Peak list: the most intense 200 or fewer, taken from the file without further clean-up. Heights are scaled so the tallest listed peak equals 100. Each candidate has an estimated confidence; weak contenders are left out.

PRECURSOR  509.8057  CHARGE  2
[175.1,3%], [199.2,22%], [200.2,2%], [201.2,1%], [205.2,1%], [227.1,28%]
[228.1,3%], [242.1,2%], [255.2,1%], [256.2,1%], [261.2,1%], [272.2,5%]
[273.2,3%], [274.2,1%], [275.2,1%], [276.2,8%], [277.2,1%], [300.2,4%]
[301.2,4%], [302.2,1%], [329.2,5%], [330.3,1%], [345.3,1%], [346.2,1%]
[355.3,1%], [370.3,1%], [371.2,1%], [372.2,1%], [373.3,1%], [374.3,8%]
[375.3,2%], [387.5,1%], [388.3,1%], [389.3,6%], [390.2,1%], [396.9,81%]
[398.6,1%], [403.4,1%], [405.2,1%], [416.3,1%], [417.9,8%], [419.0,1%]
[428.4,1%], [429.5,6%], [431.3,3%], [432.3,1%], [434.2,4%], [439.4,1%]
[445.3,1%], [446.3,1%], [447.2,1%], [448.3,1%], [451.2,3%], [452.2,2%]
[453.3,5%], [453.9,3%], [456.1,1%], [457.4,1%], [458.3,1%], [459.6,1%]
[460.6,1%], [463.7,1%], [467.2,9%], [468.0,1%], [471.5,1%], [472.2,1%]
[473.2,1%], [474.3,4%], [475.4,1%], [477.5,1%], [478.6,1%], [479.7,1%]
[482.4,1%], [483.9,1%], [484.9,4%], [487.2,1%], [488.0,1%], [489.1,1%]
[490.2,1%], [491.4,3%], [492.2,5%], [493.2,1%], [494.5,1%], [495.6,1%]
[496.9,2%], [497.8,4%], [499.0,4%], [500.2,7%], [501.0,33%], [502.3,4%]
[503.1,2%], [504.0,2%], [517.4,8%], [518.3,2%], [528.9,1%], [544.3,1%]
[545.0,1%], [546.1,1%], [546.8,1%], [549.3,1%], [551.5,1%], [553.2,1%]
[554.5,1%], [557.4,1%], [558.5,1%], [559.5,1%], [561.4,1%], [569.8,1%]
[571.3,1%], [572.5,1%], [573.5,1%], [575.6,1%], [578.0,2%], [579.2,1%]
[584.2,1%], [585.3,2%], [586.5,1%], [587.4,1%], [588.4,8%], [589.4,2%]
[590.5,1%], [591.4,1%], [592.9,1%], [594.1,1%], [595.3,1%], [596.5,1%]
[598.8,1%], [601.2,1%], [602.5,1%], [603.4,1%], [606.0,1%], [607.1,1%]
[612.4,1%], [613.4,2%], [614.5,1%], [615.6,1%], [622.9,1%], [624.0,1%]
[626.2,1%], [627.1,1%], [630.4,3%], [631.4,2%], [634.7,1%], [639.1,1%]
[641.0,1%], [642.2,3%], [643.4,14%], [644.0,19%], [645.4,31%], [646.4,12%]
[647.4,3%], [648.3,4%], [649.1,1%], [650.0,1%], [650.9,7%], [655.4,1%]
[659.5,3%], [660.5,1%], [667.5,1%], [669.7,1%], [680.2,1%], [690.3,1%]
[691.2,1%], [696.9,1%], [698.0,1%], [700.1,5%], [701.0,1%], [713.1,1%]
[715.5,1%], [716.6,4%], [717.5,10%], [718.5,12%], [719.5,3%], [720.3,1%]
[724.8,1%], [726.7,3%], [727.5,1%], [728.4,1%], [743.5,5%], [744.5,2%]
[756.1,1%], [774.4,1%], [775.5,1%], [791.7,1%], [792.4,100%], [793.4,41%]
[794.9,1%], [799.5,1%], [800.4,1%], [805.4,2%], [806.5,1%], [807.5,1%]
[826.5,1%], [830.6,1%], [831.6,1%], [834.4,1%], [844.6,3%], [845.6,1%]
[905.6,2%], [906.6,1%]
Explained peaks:
175.1  y1 +R
276.2  y2 +T
389.3  y3 +L
517.4  y4 +Q
588.4  y5 +A
645.4  y6 +G
792.4  y7 +F
396.9  y7²⁺
453.3  y8²⁺ +L
227.1  b2 +LL
374.3  b3 +F
431.3  b4 +G
502.3  b5 +A
630.4  b6 +Q
743.5  b7 +L
844.6  b8 +T
199.2  a2
474.3  a5
501.0  precursor-H2O²⁺
375.3  b3 M+1
390.2  y3 M+1
432.3  b4 M+1
518.3  y4 M+1
589.4  y5 M+1
646.4  y6 M+1
744.5  b7 M+1
793.4  y7 M+1
845.6  b8 M+1
Putative peptide: LLFGAQLTR (very high)
Precursor error: -0.3 ppm
Explained intensity: 58%
Bond coverage: 8 of 8
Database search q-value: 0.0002
Taxon: Chlamydomonas reinhardtii
Observed mass: 1017.597 Da
Residues the ladder does not order: none

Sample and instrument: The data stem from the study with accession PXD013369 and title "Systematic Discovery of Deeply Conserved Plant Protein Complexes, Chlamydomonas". Taxonomy: Chlamydomonas reinhardtii. The sample: run type: fraction series; strain: UTEX 2337 (cell wall-less); material: whole cells; extract: nuclear extract (CelLytic PN kit); method: size exclusion fractionation (BioSep-SEC-s4000), Orbitrap Fusion; fraction: 27. Protein cleavage by trypsin. MS2 resolution: low (0.5 m/z tolerance).